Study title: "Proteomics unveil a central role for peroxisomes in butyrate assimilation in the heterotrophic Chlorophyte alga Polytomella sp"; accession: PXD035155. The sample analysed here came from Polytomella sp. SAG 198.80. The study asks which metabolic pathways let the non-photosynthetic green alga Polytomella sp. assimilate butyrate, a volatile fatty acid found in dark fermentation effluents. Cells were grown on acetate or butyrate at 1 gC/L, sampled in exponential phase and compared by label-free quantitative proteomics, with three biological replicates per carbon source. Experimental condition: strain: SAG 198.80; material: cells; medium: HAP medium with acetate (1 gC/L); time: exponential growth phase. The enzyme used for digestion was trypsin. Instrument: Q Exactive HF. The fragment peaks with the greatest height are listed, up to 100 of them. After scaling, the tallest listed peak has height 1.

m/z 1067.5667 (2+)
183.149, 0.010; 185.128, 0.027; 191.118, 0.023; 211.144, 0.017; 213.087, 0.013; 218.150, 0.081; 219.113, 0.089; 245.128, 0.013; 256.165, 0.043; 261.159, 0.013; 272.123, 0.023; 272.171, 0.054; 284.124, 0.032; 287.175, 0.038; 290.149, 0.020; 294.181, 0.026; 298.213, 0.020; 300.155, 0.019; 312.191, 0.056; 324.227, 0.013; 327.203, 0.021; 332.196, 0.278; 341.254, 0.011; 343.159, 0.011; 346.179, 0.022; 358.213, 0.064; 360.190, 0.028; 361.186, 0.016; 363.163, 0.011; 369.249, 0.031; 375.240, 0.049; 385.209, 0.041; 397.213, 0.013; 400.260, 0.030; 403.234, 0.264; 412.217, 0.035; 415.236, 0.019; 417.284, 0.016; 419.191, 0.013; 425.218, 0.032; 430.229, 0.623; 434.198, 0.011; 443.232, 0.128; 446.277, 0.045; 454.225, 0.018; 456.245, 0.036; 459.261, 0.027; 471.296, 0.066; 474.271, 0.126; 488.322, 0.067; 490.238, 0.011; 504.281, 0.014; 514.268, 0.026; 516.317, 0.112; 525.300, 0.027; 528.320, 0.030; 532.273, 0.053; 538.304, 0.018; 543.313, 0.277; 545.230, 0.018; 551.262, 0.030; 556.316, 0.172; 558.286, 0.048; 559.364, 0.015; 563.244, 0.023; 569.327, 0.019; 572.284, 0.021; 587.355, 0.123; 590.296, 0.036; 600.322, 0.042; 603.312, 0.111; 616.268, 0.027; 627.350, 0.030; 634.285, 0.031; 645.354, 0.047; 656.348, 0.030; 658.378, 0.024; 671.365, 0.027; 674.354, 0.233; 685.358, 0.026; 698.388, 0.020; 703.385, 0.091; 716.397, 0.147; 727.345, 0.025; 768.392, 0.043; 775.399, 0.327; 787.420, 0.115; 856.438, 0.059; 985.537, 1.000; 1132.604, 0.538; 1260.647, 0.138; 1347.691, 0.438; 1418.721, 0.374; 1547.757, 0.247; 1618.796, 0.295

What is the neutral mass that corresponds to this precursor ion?
Take the m/z, subtract 1.00728, multiply what remains by 2, and you get 2133.119 Da.

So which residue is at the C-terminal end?
K = lysine.

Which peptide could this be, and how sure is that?
1) AFLALAEASQFPITMLPDAK: confident, 99%

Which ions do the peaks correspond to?
int(PI-CO) (183.149), int(LA) (185.128), a(2) (191.118), int(PI) (211.144), int(PD) (213.087), y(2) (218.150), b(2) (219.113), int(FP) (245.128), int(ALA) (256.165), int(FL) (261.159), int(AEA) (272.123), int(PDA) (284.124), int(PIT-H2O) (294.181), int(LAL) (298.213), int(PIT) (312.191), b(3) (332.196), int(ITM) (346.179), int(FPI) (358.213), int(SQF) (363.163), int(LALA) (369.249), a(4) (375.240), int(ALAE) (385.209), b(4) (403.234), y(4)-H2O (412.217), y(4) (430.229), int(PITM) (443.232), int(FPIT) (459.261), a(5) (488.322), b(5) (516.317), y(5)-H2O (525.300), y(5) (543.313), int(PITML) (556.316), b(6) (587.355), y(6)-H2O (656.348), y(6) (674.354), b(7)-H2O (698.388), b(7) (716.397), y(7) (775.399), y(9) (985.537), y(10) (1132.604), y(12) (1347.691), y(13) (1418.721)

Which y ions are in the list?
y2, y4, y5, y6, y7, y9, y10, y12 and y13.

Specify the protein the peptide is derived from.
pyruvate decarboxylase (PPAR00522_LOCUS19080, A0A7S0VED7, Polytomella parva), residues 232 to 251.

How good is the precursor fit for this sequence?
Theory gives m/z 1067.5663; the error is then +0.4 ppm.